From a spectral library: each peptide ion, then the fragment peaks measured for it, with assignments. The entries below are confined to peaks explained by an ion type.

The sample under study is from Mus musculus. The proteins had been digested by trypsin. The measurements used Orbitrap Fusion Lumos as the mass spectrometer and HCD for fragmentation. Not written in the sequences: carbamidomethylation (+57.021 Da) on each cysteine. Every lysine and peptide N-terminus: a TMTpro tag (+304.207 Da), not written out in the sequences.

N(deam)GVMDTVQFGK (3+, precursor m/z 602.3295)
Ion at 101.071, int. 0.107 (immonium Q)
Ion at 104.053, int. 0.129 (immonium M)
Ion at 120.081, int. 0.461 (immonium F)
Ion at 228.134, int. 0.083 (internal VQ)
Ion at 247.075, int. 0.121 (internal MD)
Ion at 305.215, int. 0.264 (cleaved tag)
Ion at 420.242, int. 0.297 (b1+)
Ion at 451.321, int. 0.423 (y1+)
Ion at 477.264, int. 0.085 (b2+)
Ion at 508.342, int. 1.000 (y2+)
Ion at 548.336, int. 0.108 (a3+)
Ion at 576.332, int. 0.784 (b3+)
Ion at 655.411, int. 0.648 (y3+)
Ion at 707.372, int. 0.310 (b4+)
Ion at 766.445, int. 0.169 (y4-NH3+)
Ion at 783.470, int. 0.245 (y4+)
Ion at 822.400, int. 0.523 (b5+)
Ion at 905.435, int. 0.521 (b6-H2O+)
Ion at 923.448, int. 0.406 (b6+)
Ion at 994.521, int. 0.059 (a7+)
Ion at 1004.505, int. 0.092 (b7-H2O+)
Ion at 1022.518, int. 0.138 (b7+)
Est. probability: 0.99

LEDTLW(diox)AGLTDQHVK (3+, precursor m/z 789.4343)
Ion at 110.071, int. 0.338 (immonium H)
Ion at 290.115, int. 0.063 (internal W(diox)A)
Ion at 305.215, int. 0.140 (cleaved tag)
Ion at 344.227, int. 0.177 (y3++)
Ion at 381.152, int. 0.076 (internal DQH)
Ion at 399.743, int. 0.068 (y4-NH3++)
Ion at 418.299, int. 0.192 (b1+)
Ion at 451.320, int. 1.000 (y1+)
Ion at 516.294, int. 0.131 (y6++)
Ion at 547.342, int. 0.116 (b2+)
Ion at 550.389, int. 0.594 (y2+)
Ion at 601.343, int. 0.069 (y8++)
Ion at 636.866, int. 0.130 (y9++)
Ion at 662.368, int. 0.299 (b3+)
Ion at 687.449, int. 0.372 (y3+)
Ion at 745.404, int. 0.136 (b4-H2O+)
Ion at 763.416, int. 0.584 (b4+)
Ion at 783.429, int. 0.082 (parent-H2O+++)
Ion at 798.482, int. 0.157 (y4-NH3+)
Ion at 815.507, int. 0.081 (y4+)
Ion at 848.504, int. 0.082 (a5+)
Ion at 858.492, int. 0.094 (b5-H2O+)
Ion at 876.501, int. 0.857 (b5+)
Ion at 930.531, int. 0.130 (y5+)
Ion at 1031.578, int. 0.122 (y6+)
Ion at 1076.558, int. 0.094 (b6-H2O+)
Ion at 1094.568, int. 0.417 (b6+)
Ion at 1165.606, int. 0.110 (b7+)
Ion at 1201.689, int. 0.124 (y8+)
Ion at 1204.615, int. 0.066 (b8-H2O+)
Ion at 1222.627, int. 0.167 (b8+)
Ion at 1272.729, int. 0.170 (y9+)
Ion at 1335.705, int. 0.068 (b9+)
Ion at 1551.778, int. 0.073 (b11+)
Ion at 1679.834, int. 0.064 (b12+)
Est. probability: 0.90

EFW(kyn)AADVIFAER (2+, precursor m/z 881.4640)
Ion at 120.081, int. 0.150 (immonium F)
Ion at 158.093, int. 0.084 (y1-NH3+)
Ion at 175.119, int. 0.493 (y1+)
Ion at 305.214, int. 0.241 (cleaved tag)
Ion at 358.174, int. 0.119 (y3-NH3+)
Ion at 375.199, int. 0.099 (y3+)
Ion at 406.263, int. 0.089 (a1+)
Ion at 434.257, int. 0.397 (b1+)
Ion at 522.270, int. 0.164 (y4+)
Ion at 581.325, int. 0.128 (b2+)
Ion at 635.352, int. 0.095 (y5+)
Ion at 734.420, int. 1.000 (y6+)
Ion at 771.401, int. 0.126 (b3+)
Ion at 842.433, int. 0.170 (b4+)
Ion at 849.447, int. 0.120 (y7+)
Ion at 913.475, int. 0.132 (b5+)
Ion at 920.485, int. 0.113 (y8+)
Ion at 991.519, int. 0.216 (y9+)
Ion at 1028.502, int. 0.387 (b6+)
Ion at 1127.569, int. 0.191 (b7+)
Ion at 1164.568, int. 0.247 (y10-NH3+)
Ion at 1181.586, int. 0.128 (y10+)
Ion at 1328.655, int. 0.427 (y11+)
Est. probability: 0.90